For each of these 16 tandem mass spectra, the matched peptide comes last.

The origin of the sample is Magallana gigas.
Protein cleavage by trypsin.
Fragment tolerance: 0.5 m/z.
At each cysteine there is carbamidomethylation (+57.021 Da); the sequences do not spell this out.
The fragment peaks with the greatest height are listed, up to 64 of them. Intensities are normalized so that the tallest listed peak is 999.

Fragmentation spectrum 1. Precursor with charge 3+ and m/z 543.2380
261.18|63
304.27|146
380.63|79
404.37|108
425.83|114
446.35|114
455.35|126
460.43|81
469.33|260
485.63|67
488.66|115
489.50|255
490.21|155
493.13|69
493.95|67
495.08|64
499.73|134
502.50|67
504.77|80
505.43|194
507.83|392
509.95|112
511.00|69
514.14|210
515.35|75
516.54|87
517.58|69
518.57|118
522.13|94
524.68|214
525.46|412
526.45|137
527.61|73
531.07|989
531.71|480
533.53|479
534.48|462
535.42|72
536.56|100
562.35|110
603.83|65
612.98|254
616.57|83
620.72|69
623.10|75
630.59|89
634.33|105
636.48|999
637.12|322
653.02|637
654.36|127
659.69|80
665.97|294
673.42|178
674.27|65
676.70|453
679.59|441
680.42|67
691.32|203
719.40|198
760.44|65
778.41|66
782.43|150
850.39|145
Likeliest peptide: HTYSTEMSGETTQR - 0.99
Backbone bonds with an ion: 6 of 13
Matched peaks:
mz,ion
404.37,y3+
425.83,b7++
455.35,y8++
460.43,b8-H2O++
469.33,b8++
505.43,y4+
562.35,b10++ or a5+
603.83,b11-H2O++
612.98,b11++
634.33,y5+
673.42,y6-H2O+
674.27,y6-H2O+ iso1
691.32,y6+
719.40,b6+
760.44,y7-H2O+
778.41,y7+
850.39,b7+

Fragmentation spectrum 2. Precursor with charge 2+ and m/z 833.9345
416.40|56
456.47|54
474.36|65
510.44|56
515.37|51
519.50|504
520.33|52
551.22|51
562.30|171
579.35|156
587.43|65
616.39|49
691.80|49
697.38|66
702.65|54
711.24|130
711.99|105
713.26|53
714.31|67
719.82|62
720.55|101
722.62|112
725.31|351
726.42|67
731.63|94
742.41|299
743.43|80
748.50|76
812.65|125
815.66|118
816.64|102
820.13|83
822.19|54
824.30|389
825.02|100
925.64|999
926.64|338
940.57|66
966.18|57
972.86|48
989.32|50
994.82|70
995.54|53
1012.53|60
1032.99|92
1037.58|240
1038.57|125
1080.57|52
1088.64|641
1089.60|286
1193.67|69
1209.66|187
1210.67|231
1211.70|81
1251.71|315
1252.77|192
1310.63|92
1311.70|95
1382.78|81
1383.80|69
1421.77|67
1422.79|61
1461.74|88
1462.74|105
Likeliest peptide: GNIMYYPQIIEVAR - 0.99
Backbone bonds with an ion: 8 of 13
Matched peaks:
mz,ion
416.40,b4+
456.47,y4-H2O+
474.36,y4+
562.30,b5-NH3+
579.35,b5+
587.43,y5+
714.31,a6+
725.31,b6-NH3+
726.42,b6-NH3+ iso1
742.41,b6+
743.43,b6+ iso1
748.50,y12++
825.02,parent-H2O++
925.64,y8+
926.64,y8+ iso1
1080.57,b9+
1088.64,y9+
1089.60,y9+ iso1
1193.67,b10+
1251.71,y10+
1252.77,y10+ iso1
1382.78,y11+
1383.80,y11+ iso1
1421.77,b12+
1422.79,b12+ iso1

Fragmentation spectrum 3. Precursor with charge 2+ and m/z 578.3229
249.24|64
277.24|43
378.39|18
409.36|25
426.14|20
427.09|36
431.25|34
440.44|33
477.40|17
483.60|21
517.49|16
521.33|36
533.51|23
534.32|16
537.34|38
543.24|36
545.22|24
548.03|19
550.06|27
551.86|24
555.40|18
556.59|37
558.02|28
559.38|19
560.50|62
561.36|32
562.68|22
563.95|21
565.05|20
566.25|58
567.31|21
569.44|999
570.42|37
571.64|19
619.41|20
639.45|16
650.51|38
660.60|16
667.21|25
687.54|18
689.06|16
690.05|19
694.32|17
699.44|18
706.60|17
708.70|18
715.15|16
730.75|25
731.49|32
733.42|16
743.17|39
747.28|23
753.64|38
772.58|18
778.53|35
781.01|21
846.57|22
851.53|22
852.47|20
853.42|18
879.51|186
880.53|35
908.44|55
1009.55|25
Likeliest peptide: LYTQLQVYK - 0.99
Backbone bonds with an ion: 7 of 8
Matched peaks:
mz,ion
249.24,a2+
277.24,b2+
409.36,y3+
440.44,y7++
537.34,y4+
569.44,parent-H2O++
619.41,b5+
650.51,y5+
778.53,y6+
846.57,b7+
879.51,y7+
880.53,y7+ iso1
1009.55,b8+

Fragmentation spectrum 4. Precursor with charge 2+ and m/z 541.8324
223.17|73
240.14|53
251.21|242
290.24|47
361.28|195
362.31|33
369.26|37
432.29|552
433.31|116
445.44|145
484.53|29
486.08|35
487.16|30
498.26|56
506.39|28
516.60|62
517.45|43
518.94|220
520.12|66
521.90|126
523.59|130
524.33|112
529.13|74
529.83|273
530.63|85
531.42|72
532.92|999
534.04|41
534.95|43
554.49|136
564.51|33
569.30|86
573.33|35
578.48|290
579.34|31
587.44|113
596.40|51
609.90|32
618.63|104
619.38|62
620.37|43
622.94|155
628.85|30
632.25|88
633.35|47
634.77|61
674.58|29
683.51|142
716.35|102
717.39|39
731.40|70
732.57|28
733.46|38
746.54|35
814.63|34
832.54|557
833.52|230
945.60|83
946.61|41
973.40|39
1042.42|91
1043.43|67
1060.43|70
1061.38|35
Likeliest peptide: HLTIVSLATK - 0.99
Backbone bonds with an ion: 5 of 9
Matched peaks:
mz,ion
223.17,a2+
251.21,b2+
432.29,y4+
433.31,y4+ iso1
532.92,parent-H2O++
564.51,b5+
731.40,y7+
732.57,y7+ iso1
746.54,b7-H2O+
832.54,y8+
833.52,y8+ iso1
945.60,y9+
946.61,y9+ iso1

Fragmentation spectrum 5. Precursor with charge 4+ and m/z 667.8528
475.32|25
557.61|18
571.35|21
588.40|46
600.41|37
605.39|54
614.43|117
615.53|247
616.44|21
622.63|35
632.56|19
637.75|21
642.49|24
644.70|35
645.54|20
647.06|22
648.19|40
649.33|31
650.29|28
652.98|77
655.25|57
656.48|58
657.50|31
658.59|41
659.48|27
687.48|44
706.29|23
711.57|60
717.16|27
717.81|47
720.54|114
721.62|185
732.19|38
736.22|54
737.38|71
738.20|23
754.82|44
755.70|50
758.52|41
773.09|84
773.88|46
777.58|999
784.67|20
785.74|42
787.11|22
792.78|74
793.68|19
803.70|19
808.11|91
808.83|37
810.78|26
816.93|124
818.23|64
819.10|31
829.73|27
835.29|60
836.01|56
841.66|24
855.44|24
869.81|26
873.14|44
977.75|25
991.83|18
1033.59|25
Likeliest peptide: GSFKDTFTDDLLVPVFQAVLQEAK - 0.90
Backbone bonds with an ion: 8 of 23
Matched peaks:
mz,ion
475.32,y4+
588.40,y5+
614.43,b11++
615.53,y11++
687.48,y6+
720.54,b13++
721.62,y13++
758.52,y7+
777.58,y14++
1033.59,y9+

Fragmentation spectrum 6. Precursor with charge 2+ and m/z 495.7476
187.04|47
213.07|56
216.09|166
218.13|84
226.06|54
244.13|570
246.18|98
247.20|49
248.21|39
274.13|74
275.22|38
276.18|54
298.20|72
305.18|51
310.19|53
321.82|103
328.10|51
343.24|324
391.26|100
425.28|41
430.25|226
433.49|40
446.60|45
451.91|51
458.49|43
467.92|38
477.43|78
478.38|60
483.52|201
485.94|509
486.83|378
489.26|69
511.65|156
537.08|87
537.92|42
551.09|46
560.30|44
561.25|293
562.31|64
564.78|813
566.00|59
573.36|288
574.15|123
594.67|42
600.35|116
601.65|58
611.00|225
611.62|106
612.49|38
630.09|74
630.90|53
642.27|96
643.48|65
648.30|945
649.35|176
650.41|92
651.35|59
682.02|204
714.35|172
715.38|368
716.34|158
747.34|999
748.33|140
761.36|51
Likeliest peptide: GWVSGIDEK - 0.99
Backbone bonds with an ion: 5 of 8
Matched peaks:
mz,ion
216.09,a2+
226.06,b2-H2O+
244.13,b2+
276.18,y2+
343.24,b3+
391.26,y3+
430.25,b4+
561.25,y5+
562.31,y5+ iso1
600.35,b6+
648.30,y6+
649.35,y6+ iso1
715.38,b7+
716.34,b7+ iso1
747.34,y7+
748.33,y7+ iso1

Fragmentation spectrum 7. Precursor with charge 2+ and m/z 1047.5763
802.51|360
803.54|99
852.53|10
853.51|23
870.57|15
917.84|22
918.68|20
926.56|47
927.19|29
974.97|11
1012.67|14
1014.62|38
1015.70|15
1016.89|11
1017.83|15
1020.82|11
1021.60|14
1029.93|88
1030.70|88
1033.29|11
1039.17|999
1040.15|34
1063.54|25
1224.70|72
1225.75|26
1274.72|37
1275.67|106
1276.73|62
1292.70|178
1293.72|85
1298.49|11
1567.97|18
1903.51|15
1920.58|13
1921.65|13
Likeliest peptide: QNPGIGFRPIPDVQSTLVR - 0.90
Backbone bonds with an ion: 4 of 18
Matched peaks:
mz,ion
802.51,y7+
803.54,y7+ iso1
852.53,b8-H2O+
853.51,b8-NH3+
926.56,y17++
1014.62,y9+
1015.70,y9+ iso1
1063.54,b10-NH3+
1224.70,y11+
1225.75,y11+ iso1
1274.72,b12-H2O+
1275.67,b12-NH3+
1276.73,b12-NH3+ iso1
1292.70,b12+
1293.72,b12+ iso1

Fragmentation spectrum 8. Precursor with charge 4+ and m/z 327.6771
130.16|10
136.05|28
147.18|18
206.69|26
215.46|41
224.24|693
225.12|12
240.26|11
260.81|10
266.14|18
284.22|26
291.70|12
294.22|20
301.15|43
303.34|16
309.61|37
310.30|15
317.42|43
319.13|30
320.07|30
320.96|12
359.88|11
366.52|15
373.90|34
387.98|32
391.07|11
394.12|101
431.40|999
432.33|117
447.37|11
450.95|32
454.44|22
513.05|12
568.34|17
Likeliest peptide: HRPELIDYHK - 0.99
Backbone bonds with an ion: 4 of 9
Matched peaks:
mz,ion
136.05,immonium Y
224.24,y3++
284.22,y2+
317.42,b5++
373.90,b6++
431.40,b7++

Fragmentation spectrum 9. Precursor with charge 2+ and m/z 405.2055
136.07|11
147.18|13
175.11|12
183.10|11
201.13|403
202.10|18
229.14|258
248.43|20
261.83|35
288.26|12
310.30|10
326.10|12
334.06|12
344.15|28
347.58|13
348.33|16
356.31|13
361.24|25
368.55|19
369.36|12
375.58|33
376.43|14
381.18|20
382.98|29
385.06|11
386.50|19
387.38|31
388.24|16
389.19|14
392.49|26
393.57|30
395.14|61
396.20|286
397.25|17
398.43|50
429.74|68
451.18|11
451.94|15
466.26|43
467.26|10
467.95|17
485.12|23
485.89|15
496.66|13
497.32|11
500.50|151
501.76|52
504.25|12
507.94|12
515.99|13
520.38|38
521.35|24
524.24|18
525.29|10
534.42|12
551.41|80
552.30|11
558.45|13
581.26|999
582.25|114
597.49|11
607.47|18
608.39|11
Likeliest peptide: DIDAFTK - 0.95
Backbone bonds with an ion: 3 of 6
Matched peaks:
mz,ion
201.13,a2+
229.14,b2+
344.15,b3+
395.14,y3+
396.20,parent-H2O++
466.26,y4+
467.26,y4+ iso1
581.26,y5+
582.25,y5+ iso1

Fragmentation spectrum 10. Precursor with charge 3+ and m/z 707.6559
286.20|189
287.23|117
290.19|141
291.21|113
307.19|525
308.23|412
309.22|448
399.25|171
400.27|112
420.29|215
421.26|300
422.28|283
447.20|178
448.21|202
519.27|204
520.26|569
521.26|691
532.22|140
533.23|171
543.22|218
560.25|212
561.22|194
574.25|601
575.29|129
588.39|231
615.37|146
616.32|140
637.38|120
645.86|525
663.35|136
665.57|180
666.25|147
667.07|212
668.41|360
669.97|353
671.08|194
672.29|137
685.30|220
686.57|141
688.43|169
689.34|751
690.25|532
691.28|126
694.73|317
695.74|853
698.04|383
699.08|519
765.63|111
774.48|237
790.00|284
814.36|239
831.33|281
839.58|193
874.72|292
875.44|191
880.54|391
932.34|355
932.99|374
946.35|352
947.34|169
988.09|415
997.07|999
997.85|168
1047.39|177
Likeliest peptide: KEDAVNSSDKTDQEPDQSK - 0.99
Backbone bonds with an ion: 10 of 18
Matched peaks:
mz,ion
543.22,b5+
574.25,y5+
575.29,y5+ iso1
588.39,y10++ or b11++
645.86,y11++ or b12++
685.30,y6-H2O+
689.34,y12++
774.48,b14++
790.00,y14++
831.33,y7+ or b8+
839.58,y15++
874.72,y16++
880.54,b16++
932.34,y17++
946.35,y8+ or b9+
988.09,b18++
997.07,y18++
1047.39,y9+

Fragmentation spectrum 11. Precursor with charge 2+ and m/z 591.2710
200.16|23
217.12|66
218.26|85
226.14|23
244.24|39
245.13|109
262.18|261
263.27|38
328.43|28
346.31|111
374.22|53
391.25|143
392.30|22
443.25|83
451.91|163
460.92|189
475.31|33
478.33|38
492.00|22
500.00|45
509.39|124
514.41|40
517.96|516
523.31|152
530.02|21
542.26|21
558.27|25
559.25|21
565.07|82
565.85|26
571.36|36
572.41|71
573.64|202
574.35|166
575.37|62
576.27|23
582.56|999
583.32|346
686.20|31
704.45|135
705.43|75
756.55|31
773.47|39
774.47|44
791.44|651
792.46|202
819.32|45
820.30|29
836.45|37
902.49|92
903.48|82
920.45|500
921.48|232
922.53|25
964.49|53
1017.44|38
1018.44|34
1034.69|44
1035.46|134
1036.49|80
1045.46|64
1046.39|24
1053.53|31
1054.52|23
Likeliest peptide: FNESDNEKAK - 0.90
Backbone bonds with an ion: 8 of 9
Matched peaks:
mz,ion
200.16,y2-H2O+
218.26,y2+
244.24,b2-H2O+
245.13,b2-NH3+
262.18,b2+
346.31,y3+
374.22,b3-NH3+
391.25,b3+
392.30,b3+ iso1
451.91,y8-H2O++
460.92,y8++
475.31,y4+
478.33,b4+
517.96,y9++
571.36,y5-H2O+
572.41,y5-NH3+
582.56,parent-H2O++
704.45,y6+
705.43,y6+ iso1
773.47,y7-H2O+
774.47,y7-NH3+
791.44,y7+
792.46,y7+ iso1
819.32,b7-NH3+
820.30,b7-NH3+ iso1
836.45,b7+
902.49,y8-H2O+
920.45,y8+
921.48,y8+ iso1
964.49,b8+
1035.46,b9+
1036.49,b9+ iso1

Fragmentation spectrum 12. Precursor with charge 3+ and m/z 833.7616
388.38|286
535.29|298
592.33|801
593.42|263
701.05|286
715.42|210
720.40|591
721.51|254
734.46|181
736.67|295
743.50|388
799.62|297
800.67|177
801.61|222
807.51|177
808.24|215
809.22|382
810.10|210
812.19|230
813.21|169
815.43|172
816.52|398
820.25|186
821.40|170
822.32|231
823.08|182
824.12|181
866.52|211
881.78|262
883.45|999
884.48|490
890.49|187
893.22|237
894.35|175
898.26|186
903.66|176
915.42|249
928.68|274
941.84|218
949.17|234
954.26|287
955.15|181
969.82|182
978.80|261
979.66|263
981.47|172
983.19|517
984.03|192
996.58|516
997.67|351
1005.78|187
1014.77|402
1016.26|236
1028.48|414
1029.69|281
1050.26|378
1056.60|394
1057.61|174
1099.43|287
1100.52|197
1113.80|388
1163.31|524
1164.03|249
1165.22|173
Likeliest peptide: GLDWATAEALAFGSLLYQGFNVR - 0.99
Backbone bonds with an ion: 14 of 22
Matched peaks:
mz,ion
388.38,y3+
535.29,y4+
592.33,y5+
593.42,y5+ iso1
701.05,y12++
715.42,b7+
720.40,y6+
721.51,y6+ iso1
736.67,y13++
743.50,b15-H2O++
809.22,b16++
883.45,y7+
884.48,y7+ iso1
890.49,b17++
893.22,y16++
915.42,b9+
928.68,y17++
983.19,b19++
996.58,y8+
997.67,y8+ iso1
1014.77,y19++
1028.48,b10+
1056.60,b20++
1113.80,b21++
1163.31,b22++

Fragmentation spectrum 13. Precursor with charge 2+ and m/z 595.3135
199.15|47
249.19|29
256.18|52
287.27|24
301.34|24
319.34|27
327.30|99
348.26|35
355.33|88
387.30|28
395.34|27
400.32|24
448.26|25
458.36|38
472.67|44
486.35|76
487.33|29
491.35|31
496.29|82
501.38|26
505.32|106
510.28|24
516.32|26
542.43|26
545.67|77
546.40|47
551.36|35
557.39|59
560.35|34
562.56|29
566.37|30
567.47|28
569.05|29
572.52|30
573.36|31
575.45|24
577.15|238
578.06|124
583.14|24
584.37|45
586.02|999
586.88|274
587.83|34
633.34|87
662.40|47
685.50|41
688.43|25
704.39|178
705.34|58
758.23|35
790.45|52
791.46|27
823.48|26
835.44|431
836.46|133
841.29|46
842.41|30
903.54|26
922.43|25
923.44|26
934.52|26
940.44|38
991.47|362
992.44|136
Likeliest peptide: VVGVMAQGETAK - 0.99
Backbone bonds with an ion: 8 of 11
Matched peaks:
mz,ion
199.15,b2+
256.18,b3+
319.34,y3+
327.30,a4+
355.33,b4+
448.26,y4+
458.36,a5+
486.35,b5+
496.29,y10++
505.32,y5+
557.39,b6+
586.02,parent-H2O++
633.34,y6+
685.50,b7+
704.39,y7+
705.34,y7+ iso1
835.44,y8+
836.46,y8+ iso1
934.52,y9+
991.47,y10+
992.44,y10+ iso1

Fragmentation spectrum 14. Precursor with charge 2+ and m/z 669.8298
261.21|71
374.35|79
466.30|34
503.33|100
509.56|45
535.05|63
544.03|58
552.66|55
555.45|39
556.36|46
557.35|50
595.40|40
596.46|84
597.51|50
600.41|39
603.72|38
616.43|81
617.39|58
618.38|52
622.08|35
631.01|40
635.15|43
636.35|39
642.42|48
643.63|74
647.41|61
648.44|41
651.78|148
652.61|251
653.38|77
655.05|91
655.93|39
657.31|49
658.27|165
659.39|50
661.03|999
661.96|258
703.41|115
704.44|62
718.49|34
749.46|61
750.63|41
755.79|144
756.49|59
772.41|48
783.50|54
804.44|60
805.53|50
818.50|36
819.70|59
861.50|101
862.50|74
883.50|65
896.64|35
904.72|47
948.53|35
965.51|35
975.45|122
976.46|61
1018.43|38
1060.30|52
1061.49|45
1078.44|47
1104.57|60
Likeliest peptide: FSENGTSIEIGGK - 0.99
Backbone bonds with an ion: 10 of 12
Matched peaks:
mz,ion
261.21,y3+
374.35,y4+
503.33,y5+
596.46,y12++
616.43,y6+
661.03,parent-H2O++
703.41,y7+
704.44,y7+ iso1
804.44,y8+
861.50,y9+
965.51,b9+
975.45,y10+
976.46,y10+ iso1
1078.44,b10+
1104.57,y11+

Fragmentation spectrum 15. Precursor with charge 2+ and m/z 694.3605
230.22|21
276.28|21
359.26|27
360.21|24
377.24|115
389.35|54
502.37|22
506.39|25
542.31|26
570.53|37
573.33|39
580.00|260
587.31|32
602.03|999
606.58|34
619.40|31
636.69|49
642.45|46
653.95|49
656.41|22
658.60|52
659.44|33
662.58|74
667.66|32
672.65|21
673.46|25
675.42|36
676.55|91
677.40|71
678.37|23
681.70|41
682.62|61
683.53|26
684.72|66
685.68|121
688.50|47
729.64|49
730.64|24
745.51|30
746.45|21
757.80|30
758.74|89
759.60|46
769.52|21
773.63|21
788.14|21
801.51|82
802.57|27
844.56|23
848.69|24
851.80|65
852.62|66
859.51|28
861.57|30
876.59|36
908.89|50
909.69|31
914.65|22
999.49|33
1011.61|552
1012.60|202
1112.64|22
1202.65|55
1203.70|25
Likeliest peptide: DNM(+15.99)PLLDAIIEK - 0.99
Backbone bonds with an ion: 8 of 11
Matched peaks:
mz,ion
230.22,b2+
276.28,y2+
359.26,b3-H2O+
377.24,b3+
389.35,y3+
502.37,y4+
506.39,y9++
580.00,y10++
587.31,b5+
685.68,parent-H2O++
688.50,y6+
801.51,y7+
802.57,y7+ iso1
914.65,y8+
999.49,b9+
1011.61,y9+
1012.60,y9+ iso1
1112.64,b10+

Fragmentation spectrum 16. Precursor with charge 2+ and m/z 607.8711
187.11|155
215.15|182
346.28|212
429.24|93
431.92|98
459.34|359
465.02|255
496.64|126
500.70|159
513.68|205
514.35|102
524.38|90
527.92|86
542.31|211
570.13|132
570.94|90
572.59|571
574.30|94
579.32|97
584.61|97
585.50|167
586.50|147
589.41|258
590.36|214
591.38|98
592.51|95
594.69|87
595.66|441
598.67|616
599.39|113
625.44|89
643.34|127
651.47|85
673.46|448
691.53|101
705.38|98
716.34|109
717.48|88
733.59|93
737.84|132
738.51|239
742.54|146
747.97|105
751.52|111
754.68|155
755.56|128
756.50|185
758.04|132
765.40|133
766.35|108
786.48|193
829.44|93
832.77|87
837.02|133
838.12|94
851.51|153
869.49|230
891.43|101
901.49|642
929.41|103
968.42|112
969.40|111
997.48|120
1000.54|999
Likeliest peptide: TLVDLTILQAK - 0.99
Backbone bonds with an ion: 7 of 10
Matched peaks:
mz,ion
187.11,a2+
215.15,b2+
346.28,y3+
429.24,b4+
459.34,y4+
524.38,b5-H2O+
542.31,b5+
572.59,y5+
598.67,parent-H2O++
625.44,b6-H2O+
643.34,b6+
673.46,y6+
738.51,b7-H2O+
756.50,b7+
786.48,y7+
851.51,b8-H2O+
869.49,b8+
901.49,y8+
1000.54,y9+